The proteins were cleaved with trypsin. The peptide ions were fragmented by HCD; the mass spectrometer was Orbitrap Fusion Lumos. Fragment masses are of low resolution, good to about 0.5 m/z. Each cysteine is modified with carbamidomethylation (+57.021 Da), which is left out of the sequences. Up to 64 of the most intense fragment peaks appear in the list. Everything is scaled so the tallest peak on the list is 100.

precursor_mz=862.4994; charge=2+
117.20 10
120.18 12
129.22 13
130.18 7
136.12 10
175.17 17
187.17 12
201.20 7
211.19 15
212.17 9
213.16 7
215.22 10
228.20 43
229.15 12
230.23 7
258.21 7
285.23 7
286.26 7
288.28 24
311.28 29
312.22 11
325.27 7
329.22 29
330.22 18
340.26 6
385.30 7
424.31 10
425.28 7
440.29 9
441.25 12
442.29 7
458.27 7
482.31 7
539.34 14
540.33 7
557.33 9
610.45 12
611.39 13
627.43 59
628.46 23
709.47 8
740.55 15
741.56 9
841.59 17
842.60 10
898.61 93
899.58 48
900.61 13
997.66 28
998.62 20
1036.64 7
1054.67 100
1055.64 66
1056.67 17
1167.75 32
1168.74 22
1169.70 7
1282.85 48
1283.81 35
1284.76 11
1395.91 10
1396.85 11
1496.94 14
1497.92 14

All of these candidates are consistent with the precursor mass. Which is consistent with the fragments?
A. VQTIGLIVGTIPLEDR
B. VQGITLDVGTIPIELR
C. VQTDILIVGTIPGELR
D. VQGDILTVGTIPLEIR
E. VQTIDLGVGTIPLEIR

VQTIDLGVGTIPLEIR, choice E. In terms of matched b and y ions, the counts are 8 for A, 10 for B, 10 for C, 10 for D and 16 for E.

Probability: 99%
Peak identities:
m/z 1054.67: y10
m/z 898.61: y8
m/z 1055.64: y10 13C
m/z 627.43: y5
m/z 899.58: y8 13C
m/z 1282.85: y12
m/z 228.20: b2
m/z 1283.81: y12 13C
m/z 1167.75: y11
m/z 329.22: b3
m/z 311.28: b3-H2O
m/z 997.66: y9
m/z 288.28: y2
m/z 628.46: y5 13C
m/z 1168.74: y11 13C
m/z 998.62: y9 13C
m/z 841.59: y7
m/z 175.17: y1
m/z 740.55: y6
m/z 211.19: b2-NH3
m/z 539.34: b5-H2O
m/z 1497.92: y14 13C
m/z 1496.94: y14
m/z 610.45: y5-NH3
m/z 1396.85: y13 13C
m/z 1395.91: y13
m/z 842.60: y7 13C
m/z 424.31: b4-H2O
m/z 557.33: b5
m/z 741.56: y6 13C
m/z 709.47: b7-H2O
m/z 442.29: b4
m/z 1036.64: y10-H2O